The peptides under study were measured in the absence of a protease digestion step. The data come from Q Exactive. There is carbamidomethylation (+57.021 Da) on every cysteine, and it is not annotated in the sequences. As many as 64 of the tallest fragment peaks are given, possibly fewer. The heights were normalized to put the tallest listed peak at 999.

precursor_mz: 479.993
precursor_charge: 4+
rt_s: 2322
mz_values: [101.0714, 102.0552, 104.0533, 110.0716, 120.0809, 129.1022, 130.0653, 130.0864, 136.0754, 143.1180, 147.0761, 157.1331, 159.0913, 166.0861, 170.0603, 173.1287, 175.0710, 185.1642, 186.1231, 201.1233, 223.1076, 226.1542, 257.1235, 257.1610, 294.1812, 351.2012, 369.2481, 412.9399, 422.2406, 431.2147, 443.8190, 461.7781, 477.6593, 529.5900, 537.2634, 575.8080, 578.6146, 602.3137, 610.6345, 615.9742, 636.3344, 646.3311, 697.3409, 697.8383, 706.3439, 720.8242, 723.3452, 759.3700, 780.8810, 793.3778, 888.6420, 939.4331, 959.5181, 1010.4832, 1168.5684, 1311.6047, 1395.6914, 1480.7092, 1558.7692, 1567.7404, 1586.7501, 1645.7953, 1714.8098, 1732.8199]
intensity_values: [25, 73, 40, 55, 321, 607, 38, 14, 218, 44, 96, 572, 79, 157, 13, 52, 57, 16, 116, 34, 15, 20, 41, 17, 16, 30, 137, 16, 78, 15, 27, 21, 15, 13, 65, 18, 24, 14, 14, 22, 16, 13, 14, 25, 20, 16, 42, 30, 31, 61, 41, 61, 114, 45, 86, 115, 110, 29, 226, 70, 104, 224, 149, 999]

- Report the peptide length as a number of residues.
  17 residues in total.

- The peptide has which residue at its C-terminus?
  F, phenylalanine.

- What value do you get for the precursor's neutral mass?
  Using (m/z − 1.00728) × 4, the mass is 1915.943 Da.

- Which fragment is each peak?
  [(102.0552, "imm E"), (120.0809, "imm F"), (136.0754, "imm Y"), (147.0761, "SS-28 internal"), (157.1331, "a(2)"), (159.0913, "imm W"), (166.0861, "y(1)"), (173.1287, "LS-28 internal"), (175.0710, "SS internal"), (186.1231, "GK internal"), (201.1233, "LS internal"), (257.1610, "AGK internal"), (294.1812, "y(2)"), (351.2012, "y(3)"), (422.2406, "y(4)"), (537.2634, "y(5)"), (615.9742, "y(16)^3"), (723.3452, "y(6)"), (1395.6914, "y(12)"), (1558.7692, "y(13)"), (1645.7953, "y(14)"), (1714.8098, "y(15)-18"), (1732.8199, "y(15)")]

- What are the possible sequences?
    ALSSYTRSKEAWDAGKF (confidence 99%)

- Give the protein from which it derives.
  Acetyl-CoA acetyltransferase, mitochondrial (Acat1, Q8QZT1), residues 212 to 228.